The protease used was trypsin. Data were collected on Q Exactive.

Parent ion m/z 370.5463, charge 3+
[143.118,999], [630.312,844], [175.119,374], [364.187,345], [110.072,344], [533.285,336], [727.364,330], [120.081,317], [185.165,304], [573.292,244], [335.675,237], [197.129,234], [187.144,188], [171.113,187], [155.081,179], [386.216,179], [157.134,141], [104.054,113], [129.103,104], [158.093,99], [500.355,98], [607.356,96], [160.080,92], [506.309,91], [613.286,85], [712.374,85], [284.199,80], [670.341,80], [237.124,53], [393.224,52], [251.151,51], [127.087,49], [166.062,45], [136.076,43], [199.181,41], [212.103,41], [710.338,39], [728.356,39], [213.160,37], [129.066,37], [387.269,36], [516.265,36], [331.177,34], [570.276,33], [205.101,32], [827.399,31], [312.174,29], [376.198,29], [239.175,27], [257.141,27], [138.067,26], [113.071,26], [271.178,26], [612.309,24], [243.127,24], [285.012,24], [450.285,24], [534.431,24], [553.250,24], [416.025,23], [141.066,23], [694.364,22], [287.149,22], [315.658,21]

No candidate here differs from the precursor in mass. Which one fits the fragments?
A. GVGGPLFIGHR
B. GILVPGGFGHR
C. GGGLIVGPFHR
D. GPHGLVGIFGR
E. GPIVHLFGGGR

Answer: B (GILVPGGFGHR). b and y ion matches: 2 for A, 11 for B, 2 for C, 2 for D and 2 for E.

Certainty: 0.99
Matched peaks: 110.072 -> H immonium, 120.081 -> F immonium, 127.087 -> int PG-CO, 143.118 -> a2, 155.081 -> int PG, 158.093 -> y1-NH3, 171.113 -> b2, 175.119 -> y1, 185.165 -> int LV-CO, 197.129 -> int VP, 212.103 -> int PGG, 213.160 -> int LV, 284.199 -> b3, 287.149 -> y5++, 312.174 -> y2, 315.658 -> y6++, 364.187 -> y7++, 516.265 -> y4, 553.250 -> int PGGFGH, 573.292 -> y5, 613.286 -> y6-NH3, 630.312 -> y6, 710.338 -> y7-NH3, 727.364 -> y7